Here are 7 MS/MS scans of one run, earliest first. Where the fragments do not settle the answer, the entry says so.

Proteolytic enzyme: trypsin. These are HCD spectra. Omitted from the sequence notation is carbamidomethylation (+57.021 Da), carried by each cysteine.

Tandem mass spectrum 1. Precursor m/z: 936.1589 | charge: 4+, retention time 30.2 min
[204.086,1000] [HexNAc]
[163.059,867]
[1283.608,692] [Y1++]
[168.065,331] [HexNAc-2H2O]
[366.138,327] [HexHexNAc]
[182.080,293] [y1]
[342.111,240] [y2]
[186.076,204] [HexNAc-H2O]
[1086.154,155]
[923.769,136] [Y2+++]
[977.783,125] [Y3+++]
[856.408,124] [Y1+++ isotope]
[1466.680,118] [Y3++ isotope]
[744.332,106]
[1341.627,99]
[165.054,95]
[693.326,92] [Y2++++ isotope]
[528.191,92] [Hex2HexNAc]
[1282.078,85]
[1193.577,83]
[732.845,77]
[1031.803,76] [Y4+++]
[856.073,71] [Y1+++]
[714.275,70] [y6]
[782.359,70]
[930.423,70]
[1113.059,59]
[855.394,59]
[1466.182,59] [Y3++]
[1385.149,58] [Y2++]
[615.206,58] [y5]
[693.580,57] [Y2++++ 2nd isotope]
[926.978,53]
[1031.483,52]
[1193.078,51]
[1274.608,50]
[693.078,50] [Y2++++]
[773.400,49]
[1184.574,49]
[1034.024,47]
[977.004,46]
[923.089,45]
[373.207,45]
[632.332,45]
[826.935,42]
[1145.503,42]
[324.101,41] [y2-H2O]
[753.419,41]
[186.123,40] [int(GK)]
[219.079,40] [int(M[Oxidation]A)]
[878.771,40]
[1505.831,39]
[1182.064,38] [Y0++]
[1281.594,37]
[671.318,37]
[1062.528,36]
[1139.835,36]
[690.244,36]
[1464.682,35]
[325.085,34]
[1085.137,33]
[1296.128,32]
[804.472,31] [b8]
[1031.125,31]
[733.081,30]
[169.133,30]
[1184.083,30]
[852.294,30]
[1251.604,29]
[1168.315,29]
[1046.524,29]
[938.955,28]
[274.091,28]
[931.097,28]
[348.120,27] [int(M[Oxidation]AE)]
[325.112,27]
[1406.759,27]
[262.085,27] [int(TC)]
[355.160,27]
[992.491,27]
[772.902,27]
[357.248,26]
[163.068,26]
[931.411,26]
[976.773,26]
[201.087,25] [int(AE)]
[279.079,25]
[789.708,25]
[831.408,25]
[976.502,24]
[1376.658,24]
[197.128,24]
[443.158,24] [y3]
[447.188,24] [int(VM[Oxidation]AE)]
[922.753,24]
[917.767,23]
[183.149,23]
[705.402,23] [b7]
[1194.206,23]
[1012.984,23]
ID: LAGKPTHVN[Glycan:HexNAc2Hex6]VSVVM[Oxidation]AEVDGTCY [probable]
Calculated mass: 3740.6054 Da; Error: +0.3 ppm; Intensity explained: 56%

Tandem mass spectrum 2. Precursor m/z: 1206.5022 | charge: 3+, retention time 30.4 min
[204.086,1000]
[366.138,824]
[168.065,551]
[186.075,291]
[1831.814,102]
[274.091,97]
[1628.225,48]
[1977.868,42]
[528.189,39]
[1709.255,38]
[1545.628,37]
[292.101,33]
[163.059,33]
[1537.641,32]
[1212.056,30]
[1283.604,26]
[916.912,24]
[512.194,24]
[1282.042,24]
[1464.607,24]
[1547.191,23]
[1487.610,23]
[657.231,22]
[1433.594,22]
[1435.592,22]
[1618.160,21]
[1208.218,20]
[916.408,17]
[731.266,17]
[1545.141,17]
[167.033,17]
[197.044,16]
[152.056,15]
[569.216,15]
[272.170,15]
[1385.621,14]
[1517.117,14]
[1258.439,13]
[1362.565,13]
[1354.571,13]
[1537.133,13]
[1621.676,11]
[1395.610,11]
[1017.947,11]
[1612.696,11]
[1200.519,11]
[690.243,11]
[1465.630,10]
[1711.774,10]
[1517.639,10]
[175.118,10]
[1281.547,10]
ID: unassigned

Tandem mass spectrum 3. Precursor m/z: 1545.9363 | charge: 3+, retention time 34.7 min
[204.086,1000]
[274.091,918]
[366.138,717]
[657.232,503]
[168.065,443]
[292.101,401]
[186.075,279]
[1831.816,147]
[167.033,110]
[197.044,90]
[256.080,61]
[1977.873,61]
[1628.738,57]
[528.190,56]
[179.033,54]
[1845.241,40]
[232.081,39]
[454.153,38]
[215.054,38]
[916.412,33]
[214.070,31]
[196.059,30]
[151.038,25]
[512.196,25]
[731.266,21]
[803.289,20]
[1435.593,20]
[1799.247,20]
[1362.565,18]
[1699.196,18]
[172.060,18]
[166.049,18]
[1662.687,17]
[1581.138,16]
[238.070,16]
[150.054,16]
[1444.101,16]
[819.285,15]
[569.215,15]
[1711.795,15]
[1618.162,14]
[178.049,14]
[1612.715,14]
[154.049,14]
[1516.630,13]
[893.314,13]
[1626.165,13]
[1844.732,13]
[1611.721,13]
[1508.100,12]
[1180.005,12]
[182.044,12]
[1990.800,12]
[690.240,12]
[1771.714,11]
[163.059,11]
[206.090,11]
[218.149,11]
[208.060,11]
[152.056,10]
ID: none found

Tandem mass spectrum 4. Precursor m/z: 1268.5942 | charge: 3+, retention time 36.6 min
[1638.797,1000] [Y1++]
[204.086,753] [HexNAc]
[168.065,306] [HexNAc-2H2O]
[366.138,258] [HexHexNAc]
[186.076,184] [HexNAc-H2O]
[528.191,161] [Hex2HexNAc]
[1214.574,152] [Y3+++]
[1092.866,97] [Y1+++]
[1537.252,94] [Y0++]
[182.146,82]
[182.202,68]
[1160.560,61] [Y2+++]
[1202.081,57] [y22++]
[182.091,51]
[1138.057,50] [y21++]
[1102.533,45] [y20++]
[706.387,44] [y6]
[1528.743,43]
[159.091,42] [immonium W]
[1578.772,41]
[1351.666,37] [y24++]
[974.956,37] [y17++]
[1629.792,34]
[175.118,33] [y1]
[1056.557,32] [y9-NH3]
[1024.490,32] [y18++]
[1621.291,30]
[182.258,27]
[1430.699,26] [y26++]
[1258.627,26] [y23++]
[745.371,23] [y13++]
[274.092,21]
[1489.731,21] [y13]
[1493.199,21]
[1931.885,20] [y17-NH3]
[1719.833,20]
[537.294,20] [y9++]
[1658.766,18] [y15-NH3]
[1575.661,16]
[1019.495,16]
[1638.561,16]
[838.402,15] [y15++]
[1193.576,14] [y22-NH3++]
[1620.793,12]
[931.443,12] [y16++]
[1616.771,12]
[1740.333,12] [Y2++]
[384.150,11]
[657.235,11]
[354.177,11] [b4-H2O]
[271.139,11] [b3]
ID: VN[Glycan:HexNAc2Hex2]GTWLQAGVVSWGEGCAQPNRPGIYTR [probable]
Calculated mass: 3802.7632 Da; Error: -0.6 ppm; Intensity explained: 87%

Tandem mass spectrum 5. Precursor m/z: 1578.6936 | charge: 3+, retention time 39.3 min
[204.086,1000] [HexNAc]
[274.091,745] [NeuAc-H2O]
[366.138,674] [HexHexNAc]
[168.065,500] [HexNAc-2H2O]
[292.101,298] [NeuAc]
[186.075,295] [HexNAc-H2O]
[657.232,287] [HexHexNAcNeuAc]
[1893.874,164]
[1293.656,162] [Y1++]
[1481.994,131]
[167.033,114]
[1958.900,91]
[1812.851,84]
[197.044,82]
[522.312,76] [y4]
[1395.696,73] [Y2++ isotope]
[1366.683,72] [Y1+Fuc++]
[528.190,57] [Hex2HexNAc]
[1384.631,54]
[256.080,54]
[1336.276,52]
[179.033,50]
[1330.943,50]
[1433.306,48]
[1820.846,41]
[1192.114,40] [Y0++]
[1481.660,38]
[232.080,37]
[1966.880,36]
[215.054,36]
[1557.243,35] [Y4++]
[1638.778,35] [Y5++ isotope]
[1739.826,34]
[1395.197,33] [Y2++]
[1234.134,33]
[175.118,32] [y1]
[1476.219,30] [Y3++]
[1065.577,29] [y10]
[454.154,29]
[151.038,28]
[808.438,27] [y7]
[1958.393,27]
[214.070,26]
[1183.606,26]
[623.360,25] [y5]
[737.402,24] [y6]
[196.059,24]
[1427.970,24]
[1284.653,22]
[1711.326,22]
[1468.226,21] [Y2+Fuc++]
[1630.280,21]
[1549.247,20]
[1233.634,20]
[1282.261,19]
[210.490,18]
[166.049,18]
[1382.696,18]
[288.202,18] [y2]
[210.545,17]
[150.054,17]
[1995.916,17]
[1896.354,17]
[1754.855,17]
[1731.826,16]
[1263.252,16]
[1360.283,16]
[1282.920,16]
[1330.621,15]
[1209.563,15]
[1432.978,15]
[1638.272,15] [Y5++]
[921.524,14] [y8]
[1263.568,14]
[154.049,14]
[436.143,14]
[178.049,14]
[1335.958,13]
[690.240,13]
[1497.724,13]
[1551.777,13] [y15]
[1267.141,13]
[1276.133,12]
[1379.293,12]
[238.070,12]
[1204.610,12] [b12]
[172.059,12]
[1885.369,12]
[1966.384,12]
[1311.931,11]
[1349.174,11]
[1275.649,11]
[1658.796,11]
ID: LGLSFNSISAVDN[Glycan:HexNAc4Hex5Fuc1NeuAc2]GSLANTPHLR [probable]
Calculated mass: 4733.0595 Da; Error: -0.1 ppm; Intensity explained: 70%

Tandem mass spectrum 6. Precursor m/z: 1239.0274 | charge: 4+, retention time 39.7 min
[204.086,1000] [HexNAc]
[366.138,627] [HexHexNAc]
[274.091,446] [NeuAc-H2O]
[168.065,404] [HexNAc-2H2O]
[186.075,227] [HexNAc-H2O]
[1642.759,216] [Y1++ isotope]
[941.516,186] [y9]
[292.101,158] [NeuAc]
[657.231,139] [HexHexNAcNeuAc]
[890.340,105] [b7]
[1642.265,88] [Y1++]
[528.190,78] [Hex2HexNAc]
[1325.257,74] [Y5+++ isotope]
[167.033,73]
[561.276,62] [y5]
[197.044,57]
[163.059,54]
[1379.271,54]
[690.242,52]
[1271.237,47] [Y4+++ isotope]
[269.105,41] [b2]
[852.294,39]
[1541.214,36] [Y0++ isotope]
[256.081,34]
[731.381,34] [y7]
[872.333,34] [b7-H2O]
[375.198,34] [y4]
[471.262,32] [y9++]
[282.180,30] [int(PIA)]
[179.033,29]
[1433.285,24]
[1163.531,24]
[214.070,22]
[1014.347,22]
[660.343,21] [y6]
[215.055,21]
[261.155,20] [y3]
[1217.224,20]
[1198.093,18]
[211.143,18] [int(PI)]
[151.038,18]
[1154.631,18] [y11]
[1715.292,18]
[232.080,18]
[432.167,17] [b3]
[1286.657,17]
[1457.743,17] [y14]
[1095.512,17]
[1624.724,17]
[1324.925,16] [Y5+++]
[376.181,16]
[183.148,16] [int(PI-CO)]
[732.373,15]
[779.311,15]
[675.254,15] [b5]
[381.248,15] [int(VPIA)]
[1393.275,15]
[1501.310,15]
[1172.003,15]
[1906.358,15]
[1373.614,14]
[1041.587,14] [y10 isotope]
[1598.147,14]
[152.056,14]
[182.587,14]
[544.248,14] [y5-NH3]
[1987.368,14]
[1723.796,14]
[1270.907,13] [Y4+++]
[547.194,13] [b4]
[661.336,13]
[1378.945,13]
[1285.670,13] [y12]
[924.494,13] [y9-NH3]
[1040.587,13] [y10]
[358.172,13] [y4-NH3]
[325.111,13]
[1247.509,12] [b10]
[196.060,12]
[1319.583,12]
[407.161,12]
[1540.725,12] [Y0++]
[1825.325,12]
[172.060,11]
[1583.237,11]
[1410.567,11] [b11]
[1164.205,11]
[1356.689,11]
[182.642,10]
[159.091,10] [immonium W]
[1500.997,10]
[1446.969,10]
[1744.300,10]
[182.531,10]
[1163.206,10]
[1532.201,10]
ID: MHYDQSQPPYYNVTAMNVPIAVWNGGK carrying about 1873 Da of N-glycan of unsettled composition [probable]

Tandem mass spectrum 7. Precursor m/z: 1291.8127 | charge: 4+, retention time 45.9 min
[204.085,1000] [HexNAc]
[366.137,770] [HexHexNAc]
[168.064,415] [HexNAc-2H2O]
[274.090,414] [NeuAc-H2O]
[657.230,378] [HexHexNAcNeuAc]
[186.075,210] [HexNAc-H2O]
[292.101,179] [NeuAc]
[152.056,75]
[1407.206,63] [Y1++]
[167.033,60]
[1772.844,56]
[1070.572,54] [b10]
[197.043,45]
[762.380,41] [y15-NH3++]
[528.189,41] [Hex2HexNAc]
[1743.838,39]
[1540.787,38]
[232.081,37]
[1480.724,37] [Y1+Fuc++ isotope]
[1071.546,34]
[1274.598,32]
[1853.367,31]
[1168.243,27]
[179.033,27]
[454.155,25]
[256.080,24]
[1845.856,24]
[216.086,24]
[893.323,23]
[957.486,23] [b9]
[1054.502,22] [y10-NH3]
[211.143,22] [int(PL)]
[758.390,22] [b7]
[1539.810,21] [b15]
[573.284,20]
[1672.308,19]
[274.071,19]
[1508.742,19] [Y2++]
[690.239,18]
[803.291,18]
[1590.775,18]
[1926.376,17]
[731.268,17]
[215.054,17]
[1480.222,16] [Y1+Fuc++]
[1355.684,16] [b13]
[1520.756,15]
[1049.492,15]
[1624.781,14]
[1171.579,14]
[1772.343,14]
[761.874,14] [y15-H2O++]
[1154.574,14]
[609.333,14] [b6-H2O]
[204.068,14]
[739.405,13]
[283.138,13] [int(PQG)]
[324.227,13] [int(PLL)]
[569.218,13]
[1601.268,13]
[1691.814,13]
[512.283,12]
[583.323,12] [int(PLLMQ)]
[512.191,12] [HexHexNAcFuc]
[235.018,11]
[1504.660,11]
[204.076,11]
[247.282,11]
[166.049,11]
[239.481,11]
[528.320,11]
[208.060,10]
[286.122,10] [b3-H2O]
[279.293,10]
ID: MATPLLMQALPMGALPQGPMQN[Glycan:HexNAc5Hex5Fuc1NeuAc2]ATK [probable]
Calculated mass: 5163.2299 Da; Error: -1.6 ppm; Intensity explained: 79%